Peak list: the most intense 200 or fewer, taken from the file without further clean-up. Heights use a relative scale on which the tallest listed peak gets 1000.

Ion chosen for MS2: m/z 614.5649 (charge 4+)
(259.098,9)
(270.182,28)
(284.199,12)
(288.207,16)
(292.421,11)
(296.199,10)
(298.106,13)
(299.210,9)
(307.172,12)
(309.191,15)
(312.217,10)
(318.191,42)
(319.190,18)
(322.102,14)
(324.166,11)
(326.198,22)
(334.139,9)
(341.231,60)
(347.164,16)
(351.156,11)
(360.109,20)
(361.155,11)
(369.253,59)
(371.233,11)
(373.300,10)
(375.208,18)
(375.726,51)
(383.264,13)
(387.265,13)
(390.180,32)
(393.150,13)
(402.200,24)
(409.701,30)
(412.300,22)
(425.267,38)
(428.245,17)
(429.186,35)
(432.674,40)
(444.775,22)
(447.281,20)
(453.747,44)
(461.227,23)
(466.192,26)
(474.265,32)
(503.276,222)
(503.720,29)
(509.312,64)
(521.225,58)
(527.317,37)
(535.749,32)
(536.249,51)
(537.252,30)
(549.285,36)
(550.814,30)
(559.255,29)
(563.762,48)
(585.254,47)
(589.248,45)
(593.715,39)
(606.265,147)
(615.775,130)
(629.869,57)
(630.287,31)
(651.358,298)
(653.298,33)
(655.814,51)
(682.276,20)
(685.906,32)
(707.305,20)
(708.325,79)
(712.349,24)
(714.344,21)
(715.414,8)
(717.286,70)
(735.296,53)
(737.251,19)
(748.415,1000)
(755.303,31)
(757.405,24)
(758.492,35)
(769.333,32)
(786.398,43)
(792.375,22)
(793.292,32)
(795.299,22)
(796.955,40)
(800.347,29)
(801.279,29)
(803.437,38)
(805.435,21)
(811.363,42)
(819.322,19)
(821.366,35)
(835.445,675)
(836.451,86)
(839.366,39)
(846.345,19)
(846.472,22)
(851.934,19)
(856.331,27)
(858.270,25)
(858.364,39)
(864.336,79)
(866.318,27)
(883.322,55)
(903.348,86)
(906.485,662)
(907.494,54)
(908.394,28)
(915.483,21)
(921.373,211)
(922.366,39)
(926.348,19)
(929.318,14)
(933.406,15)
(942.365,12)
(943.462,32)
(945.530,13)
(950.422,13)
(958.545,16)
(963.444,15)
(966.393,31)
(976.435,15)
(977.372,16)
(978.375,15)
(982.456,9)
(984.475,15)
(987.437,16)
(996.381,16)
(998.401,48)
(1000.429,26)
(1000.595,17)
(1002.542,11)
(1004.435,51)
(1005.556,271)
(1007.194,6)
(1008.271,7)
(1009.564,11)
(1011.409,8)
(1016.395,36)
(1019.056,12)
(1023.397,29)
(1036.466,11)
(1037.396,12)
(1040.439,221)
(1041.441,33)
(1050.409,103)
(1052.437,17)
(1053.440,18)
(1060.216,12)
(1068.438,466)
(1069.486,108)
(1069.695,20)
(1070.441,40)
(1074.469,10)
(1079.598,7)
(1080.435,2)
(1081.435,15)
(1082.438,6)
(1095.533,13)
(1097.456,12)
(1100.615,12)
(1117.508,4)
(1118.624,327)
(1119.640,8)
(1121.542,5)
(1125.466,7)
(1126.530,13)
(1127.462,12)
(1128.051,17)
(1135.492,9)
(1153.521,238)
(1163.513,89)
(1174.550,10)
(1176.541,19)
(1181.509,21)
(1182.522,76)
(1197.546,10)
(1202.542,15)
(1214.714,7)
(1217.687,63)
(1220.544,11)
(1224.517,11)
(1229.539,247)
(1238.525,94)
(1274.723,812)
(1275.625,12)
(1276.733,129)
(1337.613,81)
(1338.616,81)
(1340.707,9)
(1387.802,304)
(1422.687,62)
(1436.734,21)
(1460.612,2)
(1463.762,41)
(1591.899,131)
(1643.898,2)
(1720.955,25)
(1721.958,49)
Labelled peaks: 288.207: y2, 425.267: y3, 651.358: y5, 748.415: y6, 835.445: y7, 906.485: y8, 453.747: y8(2+), 1005.556: y9, 503.276: y9(2+), 1118.624: y10, 1217.687: y11, 1274.723: y12, 1387.802: y13, 1591.899: y15, 1720.955: y16, 390.180: b4, 606.265: b6, 735.296: b7, 864.336: b8, 432.674: b8(2+), 921.373: b9, 1068.438: b10, 1181.509: b11, 1238.525: b12, 1337.613: b13, 1100.615: y10-H2O, 550.814: y10-H2O(2+), 685.906: y13-NH3(2+), 717.286: b7-H2O, 800.347: b8-CH4SO, 846.345: b8-H2O, 903.348: b9-H2O, 1004.435: b10-CH4SO, 1050.409: b10-H2O, 1163.513: b11-H2O, 1220.544: b12-H2O, 707.305: a7, 1040.439: a10, 1153.521: a11, 270.182: int(IGV), 284.199: int(LVA), 334.139: int(EGF), 369.253: int(GVLV), 383.264: int(IGVL), 836.451: y7 isotope, 907.494: y8 isotope, 1041.441: a10 isotope, 1338.616: b13 isotope, 1721.958: y16 isotope
Top hit: GKM(ox)GTDEEGFIGVLVASPPEHLR [confident]
Modifications: oxidation on M3 | Elemental formula: C107H171N29O35S | Theoretical neutral mass: 2454.2213 Da | Mass error: +3.7 ppm | Backbone bonds with an ion: 16 of 22 | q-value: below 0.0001 | Neutral mass: 2454.230 Da | Order not shown by the fragments: G1-G4, T5-D6, P19-E20, L22-R23

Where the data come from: organism=Phytophthora nicotianae. Experimental condition: material: zoospore flagella membrane fraction; time: zoospore stage; medium: V8 liquid medium, then 2% water agar for 7 days, zoospores released in water; extract: membrane-enriched (Mem-PER), SDS-PAGE gel band in-gel tryptic digest. Digestion: trypsin. Instrument used: timsTOF Pro.